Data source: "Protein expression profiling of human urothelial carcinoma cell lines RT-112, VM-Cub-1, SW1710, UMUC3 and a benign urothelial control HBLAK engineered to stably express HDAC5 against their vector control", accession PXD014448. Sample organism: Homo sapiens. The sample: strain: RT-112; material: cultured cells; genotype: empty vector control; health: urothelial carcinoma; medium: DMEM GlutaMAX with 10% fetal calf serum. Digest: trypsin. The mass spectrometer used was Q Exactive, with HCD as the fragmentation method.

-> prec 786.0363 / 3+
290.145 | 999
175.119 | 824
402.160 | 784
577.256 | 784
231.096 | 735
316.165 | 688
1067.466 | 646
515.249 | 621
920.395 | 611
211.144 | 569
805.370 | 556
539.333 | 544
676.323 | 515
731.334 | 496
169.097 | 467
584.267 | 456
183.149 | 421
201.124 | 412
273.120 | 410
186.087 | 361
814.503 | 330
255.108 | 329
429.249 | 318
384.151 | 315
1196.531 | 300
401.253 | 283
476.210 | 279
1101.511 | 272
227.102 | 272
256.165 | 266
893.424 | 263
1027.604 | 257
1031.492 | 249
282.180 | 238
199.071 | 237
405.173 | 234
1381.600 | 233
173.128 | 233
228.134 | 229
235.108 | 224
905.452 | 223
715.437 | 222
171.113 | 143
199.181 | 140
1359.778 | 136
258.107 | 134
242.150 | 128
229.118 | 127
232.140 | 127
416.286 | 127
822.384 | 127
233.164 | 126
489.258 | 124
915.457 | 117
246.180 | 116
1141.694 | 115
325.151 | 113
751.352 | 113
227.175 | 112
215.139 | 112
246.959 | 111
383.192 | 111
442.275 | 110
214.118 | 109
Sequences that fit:
1. (cam)-NTEISFILGQEFDEVTADDR - likely
Ions assigned:
290.145 | 999 = y2
175.119 | 824 = y1
402.160 | 784 = b3
577.256 | 784 = y5
231.096 | 735 = int(TE)
316.165 | 688 = unassigned
1067.466 | 646 = y9
515.249 | 621 = b4
920.395 | 611 = y8
211.144 | 569 = unassigned
805.370 | 556 = y7
539.333 | 544 = unassigned
676.323 | 515 = y6
731.334 | 496 = b6-H2O
169.097 | 467 = unassigned
584.267 | 456 = b5-H2O
183.149 | 421 = unassigned
201.124 | 412 = int(IS)
273.120 | 410 = b2
186.087 | 361 = int(GQ)
814.503 | 330 = unassigned
255.108 | 329 = b2-H2O
429.249 | 318 = unassigned
384.151 | 315 = b3-H2O
1196.531 | 300 = unassigned
401.253 | 283 = unassigned
476.210 | 279 = y4
1101.511 | 272 = unassigned
227.102 | 272 = unassigned
256.165 | 266 = unassigned
893.424 | 263 = unassigned
1027.604 | 257 = unassigned
1031.492 | 249 = unassigned
282.180 | 238 = unassigned
199.071 | 237 = unassigned
405.173 | 234 = y3
1381.600 | 233 = y12
173.128 | 233 = int(IS-CO)
228.134 | 229 = unassigned
235.108 | 224 = int(SF)
905.452 | 223 = unassigned
715.437 | 222 = unassigned
171.113 | 143 = int(LG)
199.181 | 140 = int(IL-CO)
1359.778 | 136 = unassigned
258.107 | 134 = int(QE)
242.150 | 128 = unassigned
229.118 | 127 = int(EV)
232.140 | 127 = unassigned
416.286 | 127 = unassigned
822.384 | 127 = unassigned
233.164 | 126 = unassigned
489.258 | 124 = unassigned
915.457 | 117 = unassigned
246.180 | 116 = unassigned
1141.694 | 115 = unassigned
325.151 | 113 = unassigned
751.352 | 113 = unassigned
227.175 | 112 = int(IL)
215.139 | 112 = unassigned
246.959 | 111 = unassigned
383.192 | 111 = unassigned
442.275 | 110 = unassigned
214.118 | 109 = unassigned